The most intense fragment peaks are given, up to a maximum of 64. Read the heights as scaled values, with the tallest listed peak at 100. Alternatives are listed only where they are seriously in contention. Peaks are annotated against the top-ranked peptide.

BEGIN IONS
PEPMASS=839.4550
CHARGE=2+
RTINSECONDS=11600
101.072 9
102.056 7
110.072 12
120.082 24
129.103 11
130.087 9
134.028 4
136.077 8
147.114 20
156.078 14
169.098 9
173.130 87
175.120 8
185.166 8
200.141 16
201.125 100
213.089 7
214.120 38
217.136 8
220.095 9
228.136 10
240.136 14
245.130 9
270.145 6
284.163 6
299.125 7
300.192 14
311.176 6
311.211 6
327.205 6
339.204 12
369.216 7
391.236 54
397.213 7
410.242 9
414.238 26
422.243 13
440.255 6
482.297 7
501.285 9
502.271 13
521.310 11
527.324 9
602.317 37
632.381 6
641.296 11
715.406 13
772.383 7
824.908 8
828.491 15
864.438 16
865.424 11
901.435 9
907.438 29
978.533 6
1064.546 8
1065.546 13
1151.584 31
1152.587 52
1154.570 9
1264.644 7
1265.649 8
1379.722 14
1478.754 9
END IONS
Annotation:
120.082	imm(F)
129.103	y1-18
130.087	y1-17
147.114	y1
173.130	a2
200.141	int NI-28
201.125	b2
214.120	int VN
217.136	int PF-28
228.136	int NI
245.130	int PF
300.192	b3
327.205	int VNI
391.236	y3
397.213	b4-17
414.238	b4
502.271	y4-18
527.324	b5
864.438	y7
1064.546	y9
1151.584	y10
Sequence: TVVNISSLC(+57.02)ALQ(+0.98)PFK
Certainty: 0.99
Monoisotopic mass: 1676.8807 Da | Precursor error: +8.8 ppm | Explained intensity: 52% | Bond coverage: 8 of 14 | From protein: Sepiapterin reductase (SPR, P35270) | Location: 151-165 | Organism: Homo sapiens | Measured neutral mass: 1676.895 Da

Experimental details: The sample was taken from Homo sapiens. Proteins were digested with trypsin. MS2 fragmentation method: HCD.